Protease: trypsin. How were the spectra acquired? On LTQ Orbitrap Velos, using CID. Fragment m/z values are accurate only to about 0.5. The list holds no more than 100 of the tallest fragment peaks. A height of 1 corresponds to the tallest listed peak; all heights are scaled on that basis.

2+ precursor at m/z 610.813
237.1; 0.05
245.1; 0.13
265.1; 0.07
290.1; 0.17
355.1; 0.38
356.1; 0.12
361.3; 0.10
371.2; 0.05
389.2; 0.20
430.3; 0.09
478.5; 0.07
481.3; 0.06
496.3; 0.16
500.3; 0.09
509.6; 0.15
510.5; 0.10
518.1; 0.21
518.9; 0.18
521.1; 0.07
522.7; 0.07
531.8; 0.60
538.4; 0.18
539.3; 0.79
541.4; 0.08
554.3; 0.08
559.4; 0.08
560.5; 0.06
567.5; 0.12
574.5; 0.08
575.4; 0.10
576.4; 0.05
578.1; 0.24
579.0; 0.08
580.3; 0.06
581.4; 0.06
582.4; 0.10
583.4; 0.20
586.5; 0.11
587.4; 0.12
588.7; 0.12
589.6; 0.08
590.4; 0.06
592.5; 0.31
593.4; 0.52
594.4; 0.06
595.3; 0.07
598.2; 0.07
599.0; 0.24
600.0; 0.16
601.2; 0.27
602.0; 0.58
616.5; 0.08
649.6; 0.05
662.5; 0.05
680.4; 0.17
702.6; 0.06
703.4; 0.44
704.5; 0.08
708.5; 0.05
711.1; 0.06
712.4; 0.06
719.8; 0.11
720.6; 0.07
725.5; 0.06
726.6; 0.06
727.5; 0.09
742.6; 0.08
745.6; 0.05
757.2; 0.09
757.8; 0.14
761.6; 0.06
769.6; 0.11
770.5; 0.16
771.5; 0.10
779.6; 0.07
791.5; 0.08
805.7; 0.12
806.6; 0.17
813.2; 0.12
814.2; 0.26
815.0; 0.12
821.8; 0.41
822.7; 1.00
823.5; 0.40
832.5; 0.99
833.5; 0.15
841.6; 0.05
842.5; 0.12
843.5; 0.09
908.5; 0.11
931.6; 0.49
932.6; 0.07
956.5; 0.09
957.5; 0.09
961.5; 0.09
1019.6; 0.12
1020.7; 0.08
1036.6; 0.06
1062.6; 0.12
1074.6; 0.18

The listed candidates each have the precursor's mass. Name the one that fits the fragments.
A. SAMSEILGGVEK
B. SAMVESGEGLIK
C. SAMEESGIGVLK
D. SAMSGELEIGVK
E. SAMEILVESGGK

B: SAMVESGEGLIK.

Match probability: 99%
What each peak is: [(290.1, "b_3"), (361.3, "a_4"), (371.2, "b_4-18"), (389.2, "b_4"), (430.3, "y_4"), (500.3, "b_5-18"), (518.1, "b_5"), (531.8, "y_10^2"), (541.4, "y_5-18"), (559.4, "y_5"), (567.5, "y_11^2"), (602.0, "parent-18^2"), (616.5, "y_6"), (703.4, "y_7"), (704.5, "y_7 iso1"), (791.5, "b_8"), (832.5, "y_8"), (833.5, "y_8 iso1"), (931.6, "y_9"), (932.6, "y_9 iso1"), (961.5, "b_10"), (1062.6, "y_10"), (1074.6, "b_11")]